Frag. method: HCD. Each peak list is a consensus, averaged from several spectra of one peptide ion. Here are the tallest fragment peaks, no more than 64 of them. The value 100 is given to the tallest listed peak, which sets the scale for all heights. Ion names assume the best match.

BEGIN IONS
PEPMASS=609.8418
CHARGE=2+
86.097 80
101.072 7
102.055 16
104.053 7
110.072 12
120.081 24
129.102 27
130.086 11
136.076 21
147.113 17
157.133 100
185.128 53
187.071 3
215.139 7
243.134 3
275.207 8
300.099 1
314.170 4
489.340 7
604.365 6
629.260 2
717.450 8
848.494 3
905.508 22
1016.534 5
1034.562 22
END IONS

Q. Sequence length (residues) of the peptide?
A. 11 residues in total.

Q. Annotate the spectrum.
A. 147.11 -> y1+ +K, 275.21 -> y2+ +K, 489.34 -> y4+ +TL, 604.37 -> y5+ +D, 717.45 -> y6+ +L, 848.49 -> y7+ +M, 905.51 -> y8+ +G, 1034.56 -> y9+ +E, 185.13 -> b2+ +AL, 314.17 -> b3+ +E, 129.10 -> y1-H2O+, 130.09 -> y1-NH3+, 1016.53 -> y9-H2O+, 157.13 -> a2+, 187.07 -> internal-EG, 215.14 -> internal-TL, 243.13 -> internal-LE, 86.10 -> imm(L/I), 102.06 -> imm(E), 104.05 -> imm(M)

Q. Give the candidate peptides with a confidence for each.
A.
* ALEGMLDTLKK: 99%

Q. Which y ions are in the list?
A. y1, y2, y4, y5, y6, y7, y8 and y9.

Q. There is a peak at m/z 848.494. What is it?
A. The ion observed at m/z 848.494 is y7+. It represents the last 7 residues (MLDTLKK), charge 1+.

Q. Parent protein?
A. Malate dehydrogenase (mdh, P61889), residues 291 to 301.